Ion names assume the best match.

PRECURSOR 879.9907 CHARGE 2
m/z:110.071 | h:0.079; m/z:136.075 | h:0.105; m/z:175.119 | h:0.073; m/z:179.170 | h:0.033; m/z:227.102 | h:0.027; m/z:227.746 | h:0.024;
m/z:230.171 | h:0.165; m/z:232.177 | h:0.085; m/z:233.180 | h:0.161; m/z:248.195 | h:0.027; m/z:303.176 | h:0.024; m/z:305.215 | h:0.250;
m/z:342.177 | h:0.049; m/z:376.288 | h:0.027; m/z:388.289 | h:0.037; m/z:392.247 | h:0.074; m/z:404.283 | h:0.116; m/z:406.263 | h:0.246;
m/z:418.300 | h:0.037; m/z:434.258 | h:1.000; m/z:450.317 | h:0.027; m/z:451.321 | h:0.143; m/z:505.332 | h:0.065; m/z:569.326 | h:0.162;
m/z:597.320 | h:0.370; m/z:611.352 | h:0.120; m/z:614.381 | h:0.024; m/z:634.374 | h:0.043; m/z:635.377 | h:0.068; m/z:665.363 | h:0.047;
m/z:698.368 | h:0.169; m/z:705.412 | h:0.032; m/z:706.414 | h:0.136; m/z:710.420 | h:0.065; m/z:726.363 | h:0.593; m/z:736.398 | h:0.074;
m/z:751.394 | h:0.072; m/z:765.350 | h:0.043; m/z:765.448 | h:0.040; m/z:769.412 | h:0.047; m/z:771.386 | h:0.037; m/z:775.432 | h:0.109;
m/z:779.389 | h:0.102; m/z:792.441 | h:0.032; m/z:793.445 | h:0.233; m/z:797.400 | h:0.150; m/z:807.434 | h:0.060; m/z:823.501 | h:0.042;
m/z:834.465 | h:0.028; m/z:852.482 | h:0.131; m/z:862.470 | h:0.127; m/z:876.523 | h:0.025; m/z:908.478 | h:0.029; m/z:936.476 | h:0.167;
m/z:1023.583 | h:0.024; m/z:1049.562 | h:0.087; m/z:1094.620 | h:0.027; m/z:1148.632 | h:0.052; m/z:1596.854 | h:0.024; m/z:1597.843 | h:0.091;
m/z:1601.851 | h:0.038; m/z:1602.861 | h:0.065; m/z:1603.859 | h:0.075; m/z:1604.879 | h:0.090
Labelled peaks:
m/z 305.215: tag ion
m/z 936.476: b6
m/z 451.321: y1
m/z 611.352: y2
m/z 1049.562: b7
m/z 736.398: b4
m/z 392.247: b1
m/z 505.332: b2
m/z 710.420: y3
m/z 807.434: b5
m/z 1148.632: b8
m/z 665.363: b3
m/z 823.501: y4
m/z 908.478: a6
m/z 1094.620: y7
m/z 1023.583: y6
Peptide matches:
* [TMTpro]-SLC[Carbamidomethyl]AAELVC[Carbamidomethyl]K[TMTpro], probability 99%
Modified residues: a TMTpro tag on the N-terminus, carbamidomethylation on C3, carbamidomethylation on C9 and a TMTpro tag on K10 | Error: +0.2 ppm | Precursor neutral mass: 1757.967 Da

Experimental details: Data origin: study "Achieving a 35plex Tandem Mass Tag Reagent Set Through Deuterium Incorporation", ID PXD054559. Sample from Homo sapiens. Conditions of this sample: material: cells. Proteins were proteolysed with trypsin. Frag. method: HCD.